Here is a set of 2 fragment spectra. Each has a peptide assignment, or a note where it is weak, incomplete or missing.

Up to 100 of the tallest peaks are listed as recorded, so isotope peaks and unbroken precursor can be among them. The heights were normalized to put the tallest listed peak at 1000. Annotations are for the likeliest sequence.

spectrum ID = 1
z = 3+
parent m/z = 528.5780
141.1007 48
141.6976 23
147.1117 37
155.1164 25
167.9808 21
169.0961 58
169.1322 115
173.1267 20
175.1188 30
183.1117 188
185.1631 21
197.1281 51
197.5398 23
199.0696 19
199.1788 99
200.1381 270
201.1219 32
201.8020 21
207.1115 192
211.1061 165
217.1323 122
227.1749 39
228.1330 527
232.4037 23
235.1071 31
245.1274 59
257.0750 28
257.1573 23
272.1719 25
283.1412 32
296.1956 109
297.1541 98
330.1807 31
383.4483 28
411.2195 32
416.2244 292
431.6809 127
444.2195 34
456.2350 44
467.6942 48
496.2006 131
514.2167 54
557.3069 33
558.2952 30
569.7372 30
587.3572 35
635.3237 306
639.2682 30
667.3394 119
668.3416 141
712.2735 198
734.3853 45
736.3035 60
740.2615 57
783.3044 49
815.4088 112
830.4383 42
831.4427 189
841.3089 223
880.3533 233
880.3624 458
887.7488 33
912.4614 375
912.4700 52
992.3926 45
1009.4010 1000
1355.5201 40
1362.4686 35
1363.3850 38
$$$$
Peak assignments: y1 (147.1117) | y4 (740.2615) | y5 (841.3089) | y7 (1009.4010) | b2 (228.1330) | y2-H2O (257.1573) | y7-H2O++ (496.2006) | y8-H2O++ (569.7372) | b2-NH3 (211.1061) | b4-NH3 (411.2195) | b5-H2O (557.3069) | b5-NH3 (558.2952) | a2 (200.1381)
Best candidate: LNISFPATGC(gsh)QK
Confidence: low

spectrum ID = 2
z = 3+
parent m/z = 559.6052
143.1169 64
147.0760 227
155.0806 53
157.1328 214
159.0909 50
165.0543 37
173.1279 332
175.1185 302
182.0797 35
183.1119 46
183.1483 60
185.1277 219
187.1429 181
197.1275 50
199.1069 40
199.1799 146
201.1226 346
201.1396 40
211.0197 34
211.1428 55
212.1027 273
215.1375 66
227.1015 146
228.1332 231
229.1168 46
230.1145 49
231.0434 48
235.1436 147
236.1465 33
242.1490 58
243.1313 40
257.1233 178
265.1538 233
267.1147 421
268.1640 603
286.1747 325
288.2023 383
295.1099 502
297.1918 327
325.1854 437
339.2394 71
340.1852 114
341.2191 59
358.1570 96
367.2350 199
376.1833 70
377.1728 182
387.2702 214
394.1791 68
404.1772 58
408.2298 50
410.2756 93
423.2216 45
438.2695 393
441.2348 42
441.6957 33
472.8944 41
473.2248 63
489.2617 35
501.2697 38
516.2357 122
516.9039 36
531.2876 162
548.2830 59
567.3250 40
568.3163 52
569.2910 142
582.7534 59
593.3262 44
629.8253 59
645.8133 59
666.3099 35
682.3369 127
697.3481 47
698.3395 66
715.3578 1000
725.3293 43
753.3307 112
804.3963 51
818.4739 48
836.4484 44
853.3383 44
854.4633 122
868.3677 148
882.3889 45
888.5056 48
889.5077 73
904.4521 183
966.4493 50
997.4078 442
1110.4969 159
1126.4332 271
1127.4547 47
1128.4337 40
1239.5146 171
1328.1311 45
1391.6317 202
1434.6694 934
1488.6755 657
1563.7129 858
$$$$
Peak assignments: y1 (175.1185) | y2 (288.2023) | y3 (387.2702) | y5 (882.3889) | y5++ (441.6957) | y6 (997.4078) | y7 (1126.4332) | y8 (1239.5146) | y12 (1563.7129) | b2 (211.1428) | b3 (268.1640) | b4 (325.1854) | b5 (438.2695) | y10-H2O (1391.6317) | y11-NH3++ (725.3293) | a2 (183.1483) | a4 (297.1918) | a5 (410.2756) | PGG internal (212.1027) | GGI internal (228.1332) | GGII internal (341.2191) | IED internal (358.1570)
Best candidate: IPGGIIEDSC(gsh)VLR
Confidence: medium

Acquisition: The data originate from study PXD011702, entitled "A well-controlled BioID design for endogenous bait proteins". Material from Homo sapiens was analysed. Proteins were subjected to digestion with trypsin. The mass spectrometer was Q Exactive. These are deconvoluted peaks, so an ion of higher charge, the precursor included, can appear at its 1+ m/z.